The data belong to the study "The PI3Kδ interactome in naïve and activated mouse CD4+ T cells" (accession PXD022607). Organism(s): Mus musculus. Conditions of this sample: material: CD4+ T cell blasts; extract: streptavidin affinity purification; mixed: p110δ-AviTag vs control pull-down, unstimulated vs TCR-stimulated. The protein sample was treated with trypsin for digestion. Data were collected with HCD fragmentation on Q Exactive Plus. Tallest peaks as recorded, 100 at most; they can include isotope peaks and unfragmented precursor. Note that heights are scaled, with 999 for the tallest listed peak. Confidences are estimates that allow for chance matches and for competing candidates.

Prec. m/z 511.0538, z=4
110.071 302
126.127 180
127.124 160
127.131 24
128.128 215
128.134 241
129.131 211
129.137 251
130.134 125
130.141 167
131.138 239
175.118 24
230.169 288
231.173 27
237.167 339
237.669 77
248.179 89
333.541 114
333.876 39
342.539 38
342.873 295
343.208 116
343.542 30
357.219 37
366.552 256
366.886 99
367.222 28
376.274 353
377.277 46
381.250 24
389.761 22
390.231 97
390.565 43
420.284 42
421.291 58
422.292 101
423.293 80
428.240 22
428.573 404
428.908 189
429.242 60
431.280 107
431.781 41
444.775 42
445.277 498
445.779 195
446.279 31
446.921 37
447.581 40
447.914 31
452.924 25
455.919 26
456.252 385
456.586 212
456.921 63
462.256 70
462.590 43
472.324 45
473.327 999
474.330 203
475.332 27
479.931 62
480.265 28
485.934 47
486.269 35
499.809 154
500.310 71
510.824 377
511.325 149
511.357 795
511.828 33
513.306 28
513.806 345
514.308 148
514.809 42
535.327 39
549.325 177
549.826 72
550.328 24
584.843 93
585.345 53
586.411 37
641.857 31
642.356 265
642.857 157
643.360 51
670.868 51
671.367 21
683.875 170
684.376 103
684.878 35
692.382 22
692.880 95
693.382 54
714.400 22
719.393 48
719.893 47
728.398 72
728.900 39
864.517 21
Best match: [TMT6plex]-SK[TMT6plex]SQHAADTALPK[TMT6plex] (99%)
Modifications: a TMT 6/10/11-plex tag on the N-terminus, a TMT 6/10/11-plex tag on K2 and a TMT 6/10/11-plex tag on K13
Elemental formula: C81[13C]12H156N21[15N]3O26
Monoisotopic mass: 2040.1936 Da
Share of listed intensity explained: 72%
Bonds covered: 10 of 12
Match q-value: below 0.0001
Species: Mus musculus
Neutral mass: 2040.186 Da
Ions assigned: 376.274 y_1, 473.327 y_2, 237.167 y_2++, 586.411 y_3, 381.250 b_3++, 445.277 b_4++, 513.806 b_5++, 342.873 b_5+++, 549.325 b_6++, 366.552 b_6+++, 584.843 b_7++, 390.231 b_7+++, 642.356 b_8++, 428.573 b_8+++, 692.880 b_9++, 462.256 b_9+++, 728.398 b_10++, 485.934 b_10+++, 683.875 b_9-H2O++, 719.393 b_10-H2O++, 110.071 imm. H, 230.169 tag ion, 126.127 reporter ion, 127.124 reporter ion, 127.131 reporter ion, 128.128 reporter ion, 128.134 reporter ion, 129.131 reporter ion, 129.137 reporter ion, 130.134 reporter ion, 130.141 reporter ion, 131.138 reporter ion, 231.173 tag ion M+1, 237.669 y_2++ M+1, 343.208 b_5+++ M+1, 343.542 b_5+++ M+2, 366.886 b_6+++ M+1, 367.222 b_6+++ M+2, 377.277 y_1 M+1, 390.565 b_7+++ M+1, 428.908 b_8+++ M+1, 429.242 b_8+++ M+2, 445.779 b_4++ M+1, 446.279 b_4++ M+2, 462.590 b_9+++ M+1, 474.330 y_2 M+1, 475.332 y_2 M+2, 486.269 b_10+++ M+1, 514.308 b_5++ M+1, 514.809 b_5++ M+2, 549.826 b_6++ M+1, 550.328 b_6++ M+2, 585.345 b_7++ M+1, 642.857 b_8++ M+1, 643.360 b_8++ M+2, 684.376 b_9-H2O++ M+1, 684.878 b_9-H2O++ M+2, 693.382 b_9++ M+1, 719.893 b_10-H2O++ M+1, 728.900 b_10++ M+1